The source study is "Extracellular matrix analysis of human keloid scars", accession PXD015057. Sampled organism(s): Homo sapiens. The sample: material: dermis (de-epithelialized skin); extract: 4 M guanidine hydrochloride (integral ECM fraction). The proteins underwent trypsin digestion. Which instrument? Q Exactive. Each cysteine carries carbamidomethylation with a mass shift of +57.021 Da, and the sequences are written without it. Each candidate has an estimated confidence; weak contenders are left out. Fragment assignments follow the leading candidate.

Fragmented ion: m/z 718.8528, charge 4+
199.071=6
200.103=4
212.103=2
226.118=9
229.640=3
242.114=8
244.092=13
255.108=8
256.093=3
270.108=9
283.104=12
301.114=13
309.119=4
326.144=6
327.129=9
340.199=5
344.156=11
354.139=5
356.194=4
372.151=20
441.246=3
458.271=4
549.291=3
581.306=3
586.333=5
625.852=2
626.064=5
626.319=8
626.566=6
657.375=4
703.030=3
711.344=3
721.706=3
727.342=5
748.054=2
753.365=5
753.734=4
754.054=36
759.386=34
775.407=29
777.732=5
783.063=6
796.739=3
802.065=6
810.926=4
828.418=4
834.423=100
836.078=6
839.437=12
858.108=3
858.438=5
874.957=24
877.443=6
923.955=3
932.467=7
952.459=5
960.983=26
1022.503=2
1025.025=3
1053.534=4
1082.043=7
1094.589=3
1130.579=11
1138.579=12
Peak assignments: 458.271 -> y4, 229.640 -> y4^2+, 586.333 -> y6 +GA, 657.375 -> y7 +A, 1094.589 -> y12, 625.852 -> y13^2+ +R, 775.407 -> y16^2+ +P[+15.9949]GE, 810.926 -> y17^2+ +A, 839.437 -> y18^2+ +G, 874.957 -> y19^2+ +A, 932.467 -> y20^2+ +D, 960.983 -> y21^2+ +G, 1025.025 -> y22^2+ +K, 1053.534 -> y23^2+ +G, 1082.043 -> y24^2+ +G, 721.706 -> y24^3+, 1138.579 -> y25^2+ +P[+15.9949], 759.386 -> y25^3+, 783.063 -> y26^3+ +A, 802.065 -> y27^3+ +G, 834.423 -> y28^3+ +P, 858.108 -> y29^3+ +A, 244.092 -> b3 +GDA, 301.114 -> b4 +G, 372.151 -> b5 +A, 952.459 -> b12, 441.246 -> y4-17, 923.955 -> y20-17^2+, 283.104 -> b4-18, 354.139 -> b5-18, 344.156 -> a5, 200.103 -> AGA internal, 226.118 -> GAP internal, 242.114 -> GAP[+15.9949] internal, 356.194 -> P[+15.9949]GGK internal, 858.438 -> y29^3+ iso1
First choice: GDAGAPGAP[+15.9949]GGKGDAGAP[+15.9949]GERGPP[+15.9949]GLAGAP[+15.9949]GLR
Probability: 40%
Lower-ranked matches: GDAGAP[+15.9949]GAPGGKGDAGAP[+15.9949]GERGPP[+15.9949]GLAGAP[+15.9949]GLR [30%]
Same sequence; the site is what is uncertain.
Precursor neutral mass: 2871.382 Da